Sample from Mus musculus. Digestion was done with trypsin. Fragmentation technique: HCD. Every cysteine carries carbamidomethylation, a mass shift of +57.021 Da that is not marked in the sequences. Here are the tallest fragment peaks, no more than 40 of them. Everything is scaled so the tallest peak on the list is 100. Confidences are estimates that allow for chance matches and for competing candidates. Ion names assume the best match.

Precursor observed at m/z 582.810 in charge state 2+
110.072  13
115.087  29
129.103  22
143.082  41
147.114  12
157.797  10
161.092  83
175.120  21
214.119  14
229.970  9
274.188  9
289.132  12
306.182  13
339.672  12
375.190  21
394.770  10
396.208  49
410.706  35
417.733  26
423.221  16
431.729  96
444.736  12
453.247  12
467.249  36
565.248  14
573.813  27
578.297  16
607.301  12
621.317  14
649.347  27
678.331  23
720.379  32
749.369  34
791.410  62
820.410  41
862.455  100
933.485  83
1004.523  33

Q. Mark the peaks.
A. y2 +AA = 161.092, b5 = 578.297, b6 +A = 649.347, b7 +A = 720.379, b8 +A = 791.410, b8(2+) = 396.208, b9 +A = 862.455, b9(2+) = 431.729, b10 +A = 933.485, b10(2+) = 467.249, b11 +A = 1004.523, y2-H2O = 143.082, y3-H2O = 214.119, b9-NH3(2+) = 423.221, precursor-H2O(2+) = 573.813, immonium H = 110.072

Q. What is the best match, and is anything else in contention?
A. {"LAQQHAAAAAAAA": "99%"}

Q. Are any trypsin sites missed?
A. Missed sites: 0.

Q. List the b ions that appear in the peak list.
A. b5, b6, b7, b8, b9, b10 and b11.

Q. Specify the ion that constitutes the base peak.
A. The signal at m/z 862.455 is annotated b9: the first 9 residues (LAQQHAAAA), charge 1+.

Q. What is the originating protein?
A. F-box-like/WD repeat-containing protein TBL1XR1 (Tbl1xr1, Q8BHJ5), residues 103 to 115.